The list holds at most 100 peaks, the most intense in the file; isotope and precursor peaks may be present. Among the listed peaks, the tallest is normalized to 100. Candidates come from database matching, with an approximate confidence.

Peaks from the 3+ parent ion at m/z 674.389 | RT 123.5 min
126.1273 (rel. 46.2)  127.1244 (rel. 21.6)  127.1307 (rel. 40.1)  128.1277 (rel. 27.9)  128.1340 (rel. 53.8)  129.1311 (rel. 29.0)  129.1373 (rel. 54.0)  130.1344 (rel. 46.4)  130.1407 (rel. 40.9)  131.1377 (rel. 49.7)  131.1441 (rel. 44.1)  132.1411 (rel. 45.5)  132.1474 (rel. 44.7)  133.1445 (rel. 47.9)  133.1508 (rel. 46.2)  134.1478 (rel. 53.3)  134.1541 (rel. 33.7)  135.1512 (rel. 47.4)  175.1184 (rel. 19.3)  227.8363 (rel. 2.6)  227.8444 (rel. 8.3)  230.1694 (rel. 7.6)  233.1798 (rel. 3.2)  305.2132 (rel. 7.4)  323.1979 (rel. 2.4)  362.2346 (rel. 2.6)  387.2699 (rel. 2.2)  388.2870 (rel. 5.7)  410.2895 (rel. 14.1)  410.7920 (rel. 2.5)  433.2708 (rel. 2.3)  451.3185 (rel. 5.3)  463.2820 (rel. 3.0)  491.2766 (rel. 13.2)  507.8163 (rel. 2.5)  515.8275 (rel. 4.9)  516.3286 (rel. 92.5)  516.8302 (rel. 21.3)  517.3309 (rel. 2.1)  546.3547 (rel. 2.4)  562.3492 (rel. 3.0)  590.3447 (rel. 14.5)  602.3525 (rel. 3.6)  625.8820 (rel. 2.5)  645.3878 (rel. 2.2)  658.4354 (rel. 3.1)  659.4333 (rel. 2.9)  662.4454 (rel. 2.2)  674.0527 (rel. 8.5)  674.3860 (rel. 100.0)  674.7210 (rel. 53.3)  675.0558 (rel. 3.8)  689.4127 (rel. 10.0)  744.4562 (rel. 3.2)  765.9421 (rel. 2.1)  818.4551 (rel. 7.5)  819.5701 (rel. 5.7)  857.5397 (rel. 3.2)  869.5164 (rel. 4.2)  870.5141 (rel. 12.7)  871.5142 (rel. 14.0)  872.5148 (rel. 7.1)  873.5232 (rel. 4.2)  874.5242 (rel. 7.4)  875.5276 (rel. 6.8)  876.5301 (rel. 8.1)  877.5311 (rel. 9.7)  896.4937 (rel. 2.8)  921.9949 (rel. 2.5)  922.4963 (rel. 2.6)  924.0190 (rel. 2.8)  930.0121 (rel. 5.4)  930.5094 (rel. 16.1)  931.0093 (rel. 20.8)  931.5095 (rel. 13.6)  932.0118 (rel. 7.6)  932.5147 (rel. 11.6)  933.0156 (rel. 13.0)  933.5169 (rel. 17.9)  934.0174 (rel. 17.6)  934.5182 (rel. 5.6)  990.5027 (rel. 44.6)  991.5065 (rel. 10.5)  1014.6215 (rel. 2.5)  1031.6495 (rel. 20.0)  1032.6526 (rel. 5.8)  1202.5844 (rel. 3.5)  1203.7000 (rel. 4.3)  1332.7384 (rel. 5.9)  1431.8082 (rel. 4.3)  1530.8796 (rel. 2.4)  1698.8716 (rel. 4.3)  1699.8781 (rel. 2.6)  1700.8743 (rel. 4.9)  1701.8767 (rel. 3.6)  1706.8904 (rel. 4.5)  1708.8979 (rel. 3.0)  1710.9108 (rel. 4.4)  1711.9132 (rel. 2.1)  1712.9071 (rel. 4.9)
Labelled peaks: 126.1273 reporter ion | 127.1244 reporter ion | 127.1307 reporter ion | 128.1277 reporter ion | 128.1340 reporter ion | 129.1311 reporter ion | 129.1373 reporter ion | 130.1344 reporter ion | 130.1407 reporter ion | 131.1377 reporter ion | 131.1441 reporter ion | 132.1411 reporter ion | 132.1474 reporter ion | 133.1445 reporter ion | 133.1508 reporter ion | 134.1478 reporter ion | 134.1541 reporter ion | 135.1512 reporter ion | 175.1184 y(1) | 305.2132 cleaved tag | 362.2346 b(1) | 387.2699 y(3) | 410.2895 y(4)++ | 410.7920 y(4)++ isotope | 463.2820 a(2) | 491.2766 b(2) | 507.8163 y(6)-NH3++ | 516.3286 y(6)++ | 516.8302 y(6)++ isotope | 517.3309 y(6)++ 2nd isotope | 562.3492 a(3) | 590.3447 b(3) | 602.3525 y(8)++ | 645.3878 internal PDK(+304.21) | 674.3860 parent+++ | 674.7210 parent+++ isotope | 675.0558 parent+++ 2nd isotope | 689.4127 b(4) | 744.4562 internal PDK(+304.21)V | 765.9421 y(11)++ | 818.4551 b(5) | 819.5701 y(4) | 857.5397 internal PDK(+304.21)VL | 924.0190 b(12)++ | 990.5027 b(7) | 991.5065 b(7) isotope | 1014.6215 y(6)-NH3 | 1031.6495 y(6) | 1032.6526 y(6) isotope | 1202.5844 b(9) | 1203.7000 y(8) | 1332.7384 y(9) | 1431.8082 y(10) | 1530.8796 y(11)
Rank 1: (+304.21)-GEVVEGDPDK(+304.21)VLR (0.99)
PTMs: a TMTpro tag on the N-terminus and a TMTpro tag on K10; Calculated monoisotopic mass: 2020.1450 Da; Cleavages seen: 9 of 12; Protein match: Mitochondrial import inner membrane translocase subunit TIM44 (TIMM44, O43615); Position in protein: 406-418; Neutral mass: 2020.145 Da

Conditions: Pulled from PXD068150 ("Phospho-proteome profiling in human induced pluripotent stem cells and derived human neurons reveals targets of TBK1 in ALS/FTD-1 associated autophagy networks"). The sample originates from Homo sapiens. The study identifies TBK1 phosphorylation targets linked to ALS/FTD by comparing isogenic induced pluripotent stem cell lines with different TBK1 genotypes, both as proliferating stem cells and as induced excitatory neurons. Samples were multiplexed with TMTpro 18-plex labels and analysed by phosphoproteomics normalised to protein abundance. The proteins were cleaved with trypsin. The technique used to fragment the peptides was HCD.